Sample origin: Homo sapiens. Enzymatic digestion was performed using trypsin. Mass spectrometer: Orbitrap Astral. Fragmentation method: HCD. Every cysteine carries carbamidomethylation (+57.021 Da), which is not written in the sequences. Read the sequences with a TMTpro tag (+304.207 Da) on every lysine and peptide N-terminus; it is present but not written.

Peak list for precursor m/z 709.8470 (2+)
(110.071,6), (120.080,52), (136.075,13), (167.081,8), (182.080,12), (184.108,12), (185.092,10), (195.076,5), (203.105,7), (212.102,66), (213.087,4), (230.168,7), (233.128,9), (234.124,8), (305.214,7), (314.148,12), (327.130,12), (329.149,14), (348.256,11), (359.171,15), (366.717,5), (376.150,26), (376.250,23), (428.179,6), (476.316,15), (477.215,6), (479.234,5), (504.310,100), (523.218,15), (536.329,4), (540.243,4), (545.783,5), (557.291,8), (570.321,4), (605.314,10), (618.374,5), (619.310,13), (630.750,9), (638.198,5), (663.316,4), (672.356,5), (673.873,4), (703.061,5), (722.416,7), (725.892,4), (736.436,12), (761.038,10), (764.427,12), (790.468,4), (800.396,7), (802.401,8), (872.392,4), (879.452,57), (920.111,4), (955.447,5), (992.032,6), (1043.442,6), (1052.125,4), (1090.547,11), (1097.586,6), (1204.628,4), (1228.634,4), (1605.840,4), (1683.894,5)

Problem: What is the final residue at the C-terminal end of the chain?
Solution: Tyrosine [Y].

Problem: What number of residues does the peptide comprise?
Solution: The peptide is 9 residues long.

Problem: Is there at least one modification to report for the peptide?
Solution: Nope.

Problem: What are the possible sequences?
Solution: AQPYDPNFY
ID confidence: 99%
Not ruled out: n/a

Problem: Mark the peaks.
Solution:
mz,ion
120.08,immonium F
136.08,immonium Y
182.08,y_1
184.11,internal-PN-CO
185.09,internal-DP-CO
212.10,internal-PN
213.09,internal-DP
305.21,whole tag
327.13,internal-DPN
329.15,y_2
348.26,a_1
359.17,internal-PNF
376.15,internal-PYD
376.25,b_1
476.32,a_2
504.31,b_2
523.22,y_4-NH3
540.24,y_4
764.43,b_4
879.45,b_5
1043.44,y_8
1090.55,b_7

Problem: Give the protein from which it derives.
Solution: Heterogeneous nuclear ribonucleoprotein K (HNRNPK, P61978), residues 222 to 230.